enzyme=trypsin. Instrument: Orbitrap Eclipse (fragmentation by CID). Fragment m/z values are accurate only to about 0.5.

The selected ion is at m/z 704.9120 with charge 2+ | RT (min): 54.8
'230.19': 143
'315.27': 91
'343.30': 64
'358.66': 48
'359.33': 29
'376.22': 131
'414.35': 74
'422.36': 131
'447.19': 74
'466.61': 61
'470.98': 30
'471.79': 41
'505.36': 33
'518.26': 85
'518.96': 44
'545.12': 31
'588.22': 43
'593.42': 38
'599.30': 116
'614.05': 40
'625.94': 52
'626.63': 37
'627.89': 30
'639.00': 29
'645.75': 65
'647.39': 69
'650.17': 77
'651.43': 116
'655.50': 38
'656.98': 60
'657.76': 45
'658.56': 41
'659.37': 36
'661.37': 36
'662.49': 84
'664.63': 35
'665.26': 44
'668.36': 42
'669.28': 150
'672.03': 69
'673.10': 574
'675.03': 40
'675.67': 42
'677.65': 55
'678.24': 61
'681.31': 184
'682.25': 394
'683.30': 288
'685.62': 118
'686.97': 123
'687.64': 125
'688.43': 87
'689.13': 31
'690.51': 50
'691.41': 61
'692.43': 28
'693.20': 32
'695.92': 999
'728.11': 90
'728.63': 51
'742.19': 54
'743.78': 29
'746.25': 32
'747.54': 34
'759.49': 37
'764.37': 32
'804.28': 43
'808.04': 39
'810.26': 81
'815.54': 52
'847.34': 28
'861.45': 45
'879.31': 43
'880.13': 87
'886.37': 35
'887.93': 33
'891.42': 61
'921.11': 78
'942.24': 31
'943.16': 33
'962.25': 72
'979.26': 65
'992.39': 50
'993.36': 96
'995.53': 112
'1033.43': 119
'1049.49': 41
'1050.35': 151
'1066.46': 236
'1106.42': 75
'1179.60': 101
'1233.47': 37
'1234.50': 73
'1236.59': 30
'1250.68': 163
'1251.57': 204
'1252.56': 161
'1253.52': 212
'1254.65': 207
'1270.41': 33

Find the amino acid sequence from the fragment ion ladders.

Precursor m/z = 704.9120, charge = 2+, neutral mass = 1407.809 Da.

y-ion series, C-terminus onward, starting at 19.018 (water plus a proton):
y1 376.22: +357.20 = K(+229.16)
y2 447.19: +70.97 = A
y3 518.26: +71.07 = A
y4 681.31: +163.05 = Y
y5 810.26: +128.95 = E
y7 995.53: +185.27 = possibly A + N, or G + Q
y8 1066.46: +70.93 = A
Step from the final y ion to the whole peptide (MH+): 342.36 = L/I with the terminal +229.16

Stepping through the b ions from the N-terminus, beginning from a proton (1.007):
b1 343.30: +342.29 = L/I with the terminal +229.16
b2 414.35: +71.05 = A
b4 599.30: +184.95 = possibly A + N, or G + Q
b6 891.42: +292.12 = possibly E + Y
b8 1033.43: +142.01 = possibly A + A
From: last b ion; to: whole peptide (MH+ - H2O); difference: 357.38 = K(+229.16)

Partial sequence: [+229.1629]-LA[184.95 Da]EYAAK[+229.1629]. Read L as L or I.

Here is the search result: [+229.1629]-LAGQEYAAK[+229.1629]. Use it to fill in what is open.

GQ weighs 185.080, for the gap of 184.95.
Whole peptide: calculated 1407.813 Da, measured 1407.809.

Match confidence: very strong, 99%
Annotation: 376.22 y1, 447.19 y2, 518.26 y3, 681.31 y4, 810.26 y5, 995.53 y7, 1066.46 y8, 343.30 b1, 414.35 b2, 599.30 b4, 891.42 b6, 1033.43 b8, 1049.49 y8-17, 315.27 a1, 695.92 parent-18(2+)